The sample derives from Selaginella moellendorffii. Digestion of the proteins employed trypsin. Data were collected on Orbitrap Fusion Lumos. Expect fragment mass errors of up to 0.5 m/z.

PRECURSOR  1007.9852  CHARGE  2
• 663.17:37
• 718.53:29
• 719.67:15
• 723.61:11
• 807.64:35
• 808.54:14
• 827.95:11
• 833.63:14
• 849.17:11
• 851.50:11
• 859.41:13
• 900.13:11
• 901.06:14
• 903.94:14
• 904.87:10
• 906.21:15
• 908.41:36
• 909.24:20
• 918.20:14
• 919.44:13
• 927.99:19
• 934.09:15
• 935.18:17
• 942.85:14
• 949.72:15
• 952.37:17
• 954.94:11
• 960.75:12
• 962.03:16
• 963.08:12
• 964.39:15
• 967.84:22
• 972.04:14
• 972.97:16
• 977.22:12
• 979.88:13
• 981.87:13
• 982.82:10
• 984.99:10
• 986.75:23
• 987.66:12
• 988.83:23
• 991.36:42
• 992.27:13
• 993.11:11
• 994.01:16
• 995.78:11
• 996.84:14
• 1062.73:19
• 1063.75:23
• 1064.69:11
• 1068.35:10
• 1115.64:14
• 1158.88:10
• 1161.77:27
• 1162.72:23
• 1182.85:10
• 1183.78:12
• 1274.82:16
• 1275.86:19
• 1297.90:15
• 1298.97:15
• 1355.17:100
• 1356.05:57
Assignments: 908.41 is y16^2, 718.53 is y6, 1161.77 is y10, 1162.72 is y10 13C, 1062.73 is y9, 1274.82 is y11, 719.67 is y6 13C, 1297.90 is b12, 833.63 is y7, 723.61 is b7-18, 1182.85 is b11
Interpretation: LSWGPEAIVNDDPNFQGR, probability 0.90
Formula: C89H131N25O29
Calculated mass: 2013.9545 Da
Error: +0.7 ppm
Intensity explained: 18%
Bonds covered: 6 of 17